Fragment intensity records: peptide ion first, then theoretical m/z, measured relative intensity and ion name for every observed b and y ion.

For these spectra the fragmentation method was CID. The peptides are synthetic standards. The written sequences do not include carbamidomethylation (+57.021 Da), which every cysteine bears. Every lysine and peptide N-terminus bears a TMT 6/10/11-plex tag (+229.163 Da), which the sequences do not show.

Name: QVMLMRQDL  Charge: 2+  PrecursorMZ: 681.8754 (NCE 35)
358.2288 -> 900 [b1]
457.2972 -> 600 [b2]
494.7853 -> 1300 [b6 2+]
531.2885 -> 200 [y4]
558.8146 -> 400 [b7 2+]
588.3377 -> 900 [b3]
616.3281 -> 9999 [b8 2+]
662.3290 -> 300 [y5]
701.4218 -> 1100 [b4]
775.4131 -> 400 [y6]
832.4622 -> 900 [b5]
906.4536 -> 800 [y7]
988.5634 -> 100 [b6]
1005.5220 -> 1000 [y8]

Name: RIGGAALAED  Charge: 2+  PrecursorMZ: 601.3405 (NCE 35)
263.0874 -> 100 [y2]
334.1245 -> 200 [y3]
342.7213 -> 300 [b5 2+]
378.2399 -> 1000 [b6 2+]
386.2713 -> 300 [b1]
434.7820 -> 3601 [b7 2+]
447.2086 -> 100 [y4]
470.3005 -> 3798 [b8 2+]
499.3554 -> 200 [b2]
534.8218 -> 9999 [b9 2+]
556.3768 -> 400 [b3]
589.2828 -> 200 [y6]
613.3983 -> 100 [b4]
684.4354 -> 300 [b5]
755.4725 -> 1100 [b6]
816.4098 -> 100 [y9]
868.5566 -> 1400 [b7]
939.5937 -> 1200 [b8]

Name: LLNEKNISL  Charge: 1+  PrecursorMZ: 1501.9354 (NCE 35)
456.3383 -> 200 [b2]
570.3813 -> 500 [b3]
699.4238 -> 800 [b4]
803.5188 -> 1600 [y5]
932.5614 -> 600 [y6]
1046.6044 -> 1500 [y7]
1056.6818 -> 3501 [b5]
1159.6884 -> 2099 [y8]
1170.7247 -> 9599 [b6]
1283.8087 -> 9999 [b7]
1370.8408 -> 4499 [b8]

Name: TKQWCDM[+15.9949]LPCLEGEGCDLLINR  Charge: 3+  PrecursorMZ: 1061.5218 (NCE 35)
344.7415 -> 345 [b2 2+]
402.2459 -> 690 [y3]
408.7708 -> 345 [b3 2+]
501.8105 -> 690 [b4 2+]
515.3300 -> 1034 [y4]
628.4141 -> 3447 [y5]
638.3035 -> 690 [y11 2+]
639.3393 -> 9999 [b6 2+]
688.4758 -> 690 [b2]
712.8570 -> 5170 [b7 2+]
743.4410 -> 690 [y6]
769.3990 -> 7240 [b8 2+]
774.8609 -> 690 [y13 2+]
816.5344 -> 1034 [b3]
817.9254 -> 690 [b9 2+]
823.3873 -> 3794 [y14 2+]
879.9293 -> 1379 [y15 2+]
897.9407 -> 1379 [b10 2+]
903.4717 -> 690 [y7]
953.4470 -> 690 [y16 2+]
954.4827 -> 3447 [b11 2+]
960.4931 -> 4482 [y8]
1002.6136 -> 2759 [b4]
1010.9604 -> 6205 [y17 2+]
1019.0040 -> 5170 [b12 2+]
1047.5148 -> 1723 [b13 2+]
1089.5358 -> 1379 [y9]
1090.9758 -> 690 [y18 2+]
1112.0360 -> 1723 [b14 2+]
1140.5468 -> 1034 [b15 2+]
1146.5571 -> 5864 [y10]
1162.6443 -> 1034 [b5]
1220.5621 -> 690 [b16 2+]
1248.0447 -> 690 [y20 2+]
1275.5997 -> 3447 [y11]
1277.6713 -> 3103 [b6]
1334.6177 -> 1379 [b18 2+]
1388.6838 -> 1723 [y12]
1391.1597 -> 1723 [b19 2+]
1424.7067 -> 1034 [b7]
1426.6737 -> 345 [y21 2+]
1447.7017 -> 2069 [b20 2+]
1504.7231 -> 690 [b21 2+]
1537.7908 -> 3103 [b8]
1548.7145 -> 690 [y13]
1645.7672 -> 7587 [y14]
1758.8513 -> 345 [y15]
1905.8867 -> 1379 [y16]

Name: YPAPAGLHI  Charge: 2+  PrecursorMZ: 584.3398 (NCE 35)
269.1608 -> 2600 [y2]
382.2449 -> 200 [y3]
393.2336 -> 1899 [b1]
439.2664 -> 400 [y4]
510.3035 -> 1200 [y5]
518.7925 -> 7997 [b8 2+]
561.3234 -> 1600 [b3]
607.3562 -> 800 [y6]
729.4133 -> 800 [b5]
775.4461 -> 1600 [y8]
786.4348 -> 1999 [b6]
899.5188 -> 9999 [b7]

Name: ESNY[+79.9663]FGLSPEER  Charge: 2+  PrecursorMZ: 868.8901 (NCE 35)
304.1616 -> 4599 [y2]
359.2128 -> 3000 [b1]
433.2041 -> 600 [y3]
446.2448 -> 1100 [b2]
530.2569 -> 9999 [y4]
560.2878 -> 1800 [b3]
617.2889 -> 7402 [y5]
646.2714 -> 100 [y10 2+]
730.3730 -> 1400 [y6]
787.3945 -> 3501 [y7]
803.3174 -> 2400 [b4]
934.4629 -> 2600 [y8]
950.3858 -> 2800 [b5]
1007.4073 -> 1999 [b6]
1120.4913 -> 8500 [b7]
1177.4926 -> 1500 [y9]
1207.5234 -> 2300 [b8]
1291.5354 -> 1600 [y10]
1304.5762 -> 400 [b9]
1378.5675 -> 3701 [y11]
1433.6188 -> 3401 [b10]
1562.6614 -> 2900 [b11]